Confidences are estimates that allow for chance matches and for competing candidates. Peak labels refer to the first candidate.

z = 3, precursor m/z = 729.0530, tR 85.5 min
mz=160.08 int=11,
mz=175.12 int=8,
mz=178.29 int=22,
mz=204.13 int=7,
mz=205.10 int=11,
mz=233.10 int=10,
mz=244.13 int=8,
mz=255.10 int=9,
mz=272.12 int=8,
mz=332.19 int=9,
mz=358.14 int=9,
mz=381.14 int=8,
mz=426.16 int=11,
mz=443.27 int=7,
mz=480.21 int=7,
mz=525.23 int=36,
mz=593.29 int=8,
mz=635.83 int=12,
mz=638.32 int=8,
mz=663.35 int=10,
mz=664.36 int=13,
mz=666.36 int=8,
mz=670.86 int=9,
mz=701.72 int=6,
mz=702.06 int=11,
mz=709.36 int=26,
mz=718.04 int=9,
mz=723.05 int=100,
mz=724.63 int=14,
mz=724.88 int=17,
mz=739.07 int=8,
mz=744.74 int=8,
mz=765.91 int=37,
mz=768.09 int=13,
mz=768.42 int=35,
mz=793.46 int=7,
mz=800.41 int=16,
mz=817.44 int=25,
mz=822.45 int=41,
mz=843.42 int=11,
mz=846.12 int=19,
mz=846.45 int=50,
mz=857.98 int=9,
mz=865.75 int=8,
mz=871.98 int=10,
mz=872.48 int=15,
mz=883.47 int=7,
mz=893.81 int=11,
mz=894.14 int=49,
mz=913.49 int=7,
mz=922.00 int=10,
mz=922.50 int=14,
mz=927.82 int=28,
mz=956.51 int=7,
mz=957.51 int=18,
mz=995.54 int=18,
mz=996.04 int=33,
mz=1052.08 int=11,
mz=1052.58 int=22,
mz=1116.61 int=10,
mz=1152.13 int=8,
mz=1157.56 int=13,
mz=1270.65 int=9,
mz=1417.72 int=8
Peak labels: 204.13 y(2) | 205.10 internal-TM-CO | 233.10 internal-TM | 244.13 a(2) | 255.10 b(2)-NH3 | 272.12 b(2) | 332.19 y(4) | 426.16 b(4)-NH3 | 525.23 b(5)-NH3 | 635.83 y(12)^2 | 638.32 b(6)-NH3 | 663.35 y(7) | 709.36 y(13)^2 | 723.05 precursor-H2O^3 | 765.91 y(14)^2 | 768.42 b(7) | 800.41 y(8) | 822.45 y(15)^2 | 871.98 y(16)^2 | 872.48 y(16)^2 isotope | 913.49 y(9) | 957.51 y(18)^2 | 1157.56 y(11) | 1270.65 y(12) | 1417.72 y(13)
Best match: QE[Methyl]GNVILFIDELHTMVGAGK
How sure: 0.90
Modifications: methylation on E2
Elemental formula: C97H157N25O30S
Calculated mass: 2184.1249 Da
Intensity explained: 46%
Bond coverage: 12 of 19
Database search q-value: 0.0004
Protein: Chaperone protein ClpB (clpB, P63285)
Species: Escherichia coli
Order taken from the database: Q1-E2, G3-N4, D10-E11, T14-V16, G17-A18, G19-K20

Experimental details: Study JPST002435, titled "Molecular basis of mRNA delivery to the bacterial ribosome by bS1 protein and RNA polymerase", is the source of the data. Derived from Escherichia coli. Whole-cell cross-linking of E. coli, RpoB pull-down, digestion, peptide size-exclusion chromatography fractionation; LC-MS/MS on Orbitrap Fusion Lumos. Cleaved with trypsin. Fragmentation was carried out by HCD, with Orbitrap Fusion Lumos as the instrument.